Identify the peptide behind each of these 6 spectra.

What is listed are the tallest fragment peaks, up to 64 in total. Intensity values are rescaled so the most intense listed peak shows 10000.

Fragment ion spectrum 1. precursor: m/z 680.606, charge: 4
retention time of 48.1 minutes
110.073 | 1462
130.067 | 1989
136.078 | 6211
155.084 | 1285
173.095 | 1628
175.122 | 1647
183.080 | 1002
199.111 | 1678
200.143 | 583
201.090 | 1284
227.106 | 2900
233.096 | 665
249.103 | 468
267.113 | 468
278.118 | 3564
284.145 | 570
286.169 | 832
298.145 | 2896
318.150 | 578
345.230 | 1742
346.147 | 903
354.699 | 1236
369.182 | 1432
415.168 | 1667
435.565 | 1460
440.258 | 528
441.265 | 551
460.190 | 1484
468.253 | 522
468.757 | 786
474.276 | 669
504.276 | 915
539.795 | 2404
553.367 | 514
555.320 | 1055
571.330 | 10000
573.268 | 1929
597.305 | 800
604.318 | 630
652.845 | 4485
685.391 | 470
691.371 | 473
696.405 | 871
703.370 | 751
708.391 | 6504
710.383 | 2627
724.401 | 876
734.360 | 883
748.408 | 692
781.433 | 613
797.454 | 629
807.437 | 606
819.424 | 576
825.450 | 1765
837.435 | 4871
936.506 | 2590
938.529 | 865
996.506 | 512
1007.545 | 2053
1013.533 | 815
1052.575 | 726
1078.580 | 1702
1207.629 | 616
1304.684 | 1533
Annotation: 175.122 = y1 +R | 345.230 = y3 +AV | 474.276 = y4 +E | 571.330 = y5 +P | 286.169 = y5++ | 708.391 = y6 +H | 354.699 = y6++ | 837.435 = y7 +E | 936.506 = y8 +V | 468.757 = y8++ | 1007.545 = y9 +A | 504.276 = y9++ | 1078.580 = y10 +A | 539.795 = y10++ | 1207.629 = y11 +E | 604.318 = y11++ | 1304.684 = y12 +P | 652.845 = y12++ | 435.565 = y12+++ | 703.370 = y13++ +T | 807.437 = y22+++ | 691.371 = y6-NH3 | 819.424 = y7-H2O | 748.408 = b13-NH3++ | 155.084 = int(GP) | 173.095 = int(EA-CO) | 183.080 = int(EA-H2O) | 199.111 = int(TP) | 200.143 = int(KA) | 201.090 = int(EA) | 227.106 = int(PE) | 249.103 = int(EH-H2O) | 267.113 = int(EH) | 284.145 = int(PW) | 298.145 = int(PEA) | 369.182 = int(PEAA) | 468.253 = int(PEAAV) | 110.073 = imm(H) | 136.078 = imm(Y)
Shortlist:
* [Acetyl]-EKRGYVKAGPWTPEAAVEHPEAVR, 99%

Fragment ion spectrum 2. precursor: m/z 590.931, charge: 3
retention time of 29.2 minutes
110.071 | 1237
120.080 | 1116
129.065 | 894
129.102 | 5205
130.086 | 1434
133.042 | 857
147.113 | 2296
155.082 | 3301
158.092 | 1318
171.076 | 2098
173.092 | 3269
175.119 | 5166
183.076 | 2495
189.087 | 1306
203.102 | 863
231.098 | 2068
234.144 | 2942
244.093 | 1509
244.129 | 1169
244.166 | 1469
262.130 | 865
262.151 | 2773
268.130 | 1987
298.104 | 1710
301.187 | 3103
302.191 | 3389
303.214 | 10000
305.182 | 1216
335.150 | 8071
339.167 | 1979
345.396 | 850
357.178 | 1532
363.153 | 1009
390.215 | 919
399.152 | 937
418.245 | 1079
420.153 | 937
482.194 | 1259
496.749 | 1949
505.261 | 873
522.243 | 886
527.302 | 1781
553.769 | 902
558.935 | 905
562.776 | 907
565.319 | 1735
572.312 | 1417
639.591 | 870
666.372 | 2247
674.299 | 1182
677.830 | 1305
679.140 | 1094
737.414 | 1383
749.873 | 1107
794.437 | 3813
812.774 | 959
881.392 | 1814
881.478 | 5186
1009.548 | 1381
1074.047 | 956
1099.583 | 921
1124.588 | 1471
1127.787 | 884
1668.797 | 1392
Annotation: 175.119 = y1 +R | 303.214 = y2 +K | 418.245 = y3 +D | 565.319 = y4 +F | 666.372 = y5 +T | 737.414 = y6 +A | 794.437 = y7 +G | 505.261 = y9++ +QS | 562.776 = y10++ +D | 677.830 = y12++ +TE | 158.092 = y1-NH3 | 496.749 = y9-NH3++ | 553.769 = y10-H2O++ | 183.076 = b2-H2O | 298.104 = b3-H2O | 399.152 = b4-H2O | 173.092 = a2 | 120.080 = imm(F)
Shortlist:
* EADTTEDQSGATFDKR, 90%

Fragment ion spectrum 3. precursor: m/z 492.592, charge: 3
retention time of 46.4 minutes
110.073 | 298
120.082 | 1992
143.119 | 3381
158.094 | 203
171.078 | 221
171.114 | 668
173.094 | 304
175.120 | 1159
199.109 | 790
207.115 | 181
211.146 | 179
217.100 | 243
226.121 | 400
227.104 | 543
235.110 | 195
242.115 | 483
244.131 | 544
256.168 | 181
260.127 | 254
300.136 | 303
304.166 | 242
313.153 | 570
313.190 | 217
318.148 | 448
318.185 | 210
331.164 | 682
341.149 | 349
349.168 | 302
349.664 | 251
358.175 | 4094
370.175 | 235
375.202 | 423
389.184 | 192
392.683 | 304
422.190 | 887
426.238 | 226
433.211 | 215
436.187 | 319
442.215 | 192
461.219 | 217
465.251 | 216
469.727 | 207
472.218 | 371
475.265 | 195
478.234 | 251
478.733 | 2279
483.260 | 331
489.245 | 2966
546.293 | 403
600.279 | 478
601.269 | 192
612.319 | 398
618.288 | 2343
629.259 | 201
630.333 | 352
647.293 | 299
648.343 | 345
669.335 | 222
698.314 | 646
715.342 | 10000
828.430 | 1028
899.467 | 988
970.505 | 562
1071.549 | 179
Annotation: 175.120 = y1 +R | 304.166 = y2 +E | 375.202 = y3 +A | 489.245 = y4 +N | 618.288 = y5 +E | 715.342 = y6 +P | 358.175 = y6++ | 828.430 = y7 +L | 899.467 = y8 +A | 970.505 = y9 +A | 1071.549 = y10 +T | 171.114 = b2 +GI | 318.185 = b3 +F | 648.343 = b7 | 158.094 = y1-NH3 | 472.218 = y4-NH3 | 600.279 = y5-H2O | 601.269 = y5-NH3 | 698.314 = y6-NH3 | 349.168 = y6-H2O++ | 349.664 = y6-NH3++ | 630.333 = b7-H2O | 143.119 = a2 | 173.094 = int(TA) | 199.109 = int(PE-CO) | 207.115 = int(FS-CO) | 211.146 = int(LP) | 217.100 = int(FS-H2O) | 226.121 = int(TAA-H2O) | 227.104 = int(PE) | 235.110 = int(FS) | 242.115 = int(STA-H2O) | 244.131 = int(TAA) | 256.168 = int(AAL) | 260.127 = int(STA) | 331.164 = int(STAA) | 341.149 = int(PEN) | 120.082 = imm(F)
Shortlist:
* GIFSTAALPENAER, 99%

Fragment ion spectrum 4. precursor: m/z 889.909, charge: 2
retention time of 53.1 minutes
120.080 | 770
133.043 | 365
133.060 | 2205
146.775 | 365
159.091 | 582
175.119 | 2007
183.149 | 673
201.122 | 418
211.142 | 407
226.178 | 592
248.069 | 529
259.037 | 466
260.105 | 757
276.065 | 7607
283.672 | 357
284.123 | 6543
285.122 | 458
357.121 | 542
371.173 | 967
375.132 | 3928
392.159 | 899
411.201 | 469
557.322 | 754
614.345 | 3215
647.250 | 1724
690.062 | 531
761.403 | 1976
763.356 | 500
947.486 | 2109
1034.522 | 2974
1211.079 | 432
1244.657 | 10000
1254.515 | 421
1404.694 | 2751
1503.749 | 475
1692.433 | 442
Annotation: 175.119 = y1 +R | 557.322 = y4 +PWV | 614.345 = y5 +G | 761.403 = y6 +F | 947.486 = y7 +W | 1034.522 = y8 +S | 1244.657 = y10 +PL | 1404.694 = y11 +C[Carbamidomethyl] | 1503.749 = y12 +V | 276.065 = b2 +N[Deamidated]C[Carbamidomethyl] | 375.132 = b3 +V | 259.037 = b2-NH3 | 357.121 = b3-H2O | 248.069 = a2 | 183.149 = int(PL-CO) | 201.122 = int(LS) | 211.142 = int(PL) | 260.105 = int(C[Carbamidomethyl]V) | 371.173 = int(C[Carbamidomethyl]PL) | 120.080 = imm(F) | 133.043 = imm(C(cam)) | 159.091 = imm(W)
Shortlist:
* N[Deamidated]C[Carbamidomethyl]VC[Carbamidomethyl]PLSWFGPWVR, 99%

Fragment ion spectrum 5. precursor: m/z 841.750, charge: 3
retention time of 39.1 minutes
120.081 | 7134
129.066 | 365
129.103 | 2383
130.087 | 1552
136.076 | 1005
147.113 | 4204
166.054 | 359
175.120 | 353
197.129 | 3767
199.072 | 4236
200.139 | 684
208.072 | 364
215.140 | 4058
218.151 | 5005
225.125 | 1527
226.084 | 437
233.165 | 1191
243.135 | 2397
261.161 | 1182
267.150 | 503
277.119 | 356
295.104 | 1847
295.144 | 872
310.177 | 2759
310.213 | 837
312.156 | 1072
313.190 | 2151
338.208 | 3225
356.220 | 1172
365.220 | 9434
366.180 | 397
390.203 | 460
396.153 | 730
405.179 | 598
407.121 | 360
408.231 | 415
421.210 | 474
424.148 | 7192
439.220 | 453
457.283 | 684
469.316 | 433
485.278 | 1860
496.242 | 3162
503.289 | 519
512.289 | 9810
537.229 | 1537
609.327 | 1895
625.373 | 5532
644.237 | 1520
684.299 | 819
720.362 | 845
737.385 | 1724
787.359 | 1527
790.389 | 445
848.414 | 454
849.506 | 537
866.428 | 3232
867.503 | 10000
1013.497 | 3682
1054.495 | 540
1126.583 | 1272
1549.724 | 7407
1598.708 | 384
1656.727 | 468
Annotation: 147.113 = y1 +K | 310.177 = y2 +Y | 439.220 = y3 +E | 496.242 = y4 +G | 609.327 = y5 +L | 737.385 = y6 +Q | 866.428 = y7 +E | 1013.497 = y8 +F | 1126.583 = y9 +L | 129.103 = y1-H2O | 130.087 = y1-NH3 | 421.210 = y3-H2O | 848.414 = y7-H2O | 390.203 = int(ELF) | 405.179 = int(FEQ) | 469.316 = int(NLIK) | 120.081 = imm(F) | 136.076 = imm(Y)
Shortlist:
* [Carbamyl]-EPQNLIKQNC[Carbamidomethyl]ELFEQLGEYK, 90%

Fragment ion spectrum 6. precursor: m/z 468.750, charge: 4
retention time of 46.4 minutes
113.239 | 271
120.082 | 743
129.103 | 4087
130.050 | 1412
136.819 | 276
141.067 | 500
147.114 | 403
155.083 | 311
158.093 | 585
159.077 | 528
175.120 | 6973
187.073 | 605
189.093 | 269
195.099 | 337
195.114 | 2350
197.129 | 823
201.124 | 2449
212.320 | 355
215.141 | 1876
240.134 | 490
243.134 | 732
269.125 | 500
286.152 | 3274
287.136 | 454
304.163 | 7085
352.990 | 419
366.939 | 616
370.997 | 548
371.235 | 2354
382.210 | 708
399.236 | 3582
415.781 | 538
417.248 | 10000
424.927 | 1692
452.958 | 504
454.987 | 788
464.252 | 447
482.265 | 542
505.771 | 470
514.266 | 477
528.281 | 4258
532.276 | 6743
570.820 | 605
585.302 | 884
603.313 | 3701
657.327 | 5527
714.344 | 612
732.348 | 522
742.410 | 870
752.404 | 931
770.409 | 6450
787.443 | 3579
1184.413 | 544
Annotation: 175.120 = y1 +R | 304.163 = y2 +E | 417.248 = y3 +L | 532.276 = y4 +D | 603.313 = y5 +A | 286.152 = b2 +RE | 399.236 = b3 +L | 528.281 = b4 +E | 657.327 = b5 +E | 770.409 = b6 +L | 570.820 = b9++ +KEI | 158.093 = y1-NH3 | 287.136 = y2-NH3 | 514.266 = y4-H2O | 585.302 = y5-H2O | 714.344 = y6-H2O | 269.125 = b2-NH3 | 382.210 = b3-NH3 | 752.404 = b6-H2O | 742.410 = a6 | 464.252 = prec-H2O++++ | 159.077 = int(AD-CO) | 187.073 = int(AD) | 215.141 = int(EL-CO) | 243.134 = int(EL)
Shortlist:
* RELEELKEIEADLER, 99%

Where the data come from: Species sampled: Homo sapiens. Fragmentation was done with HCD.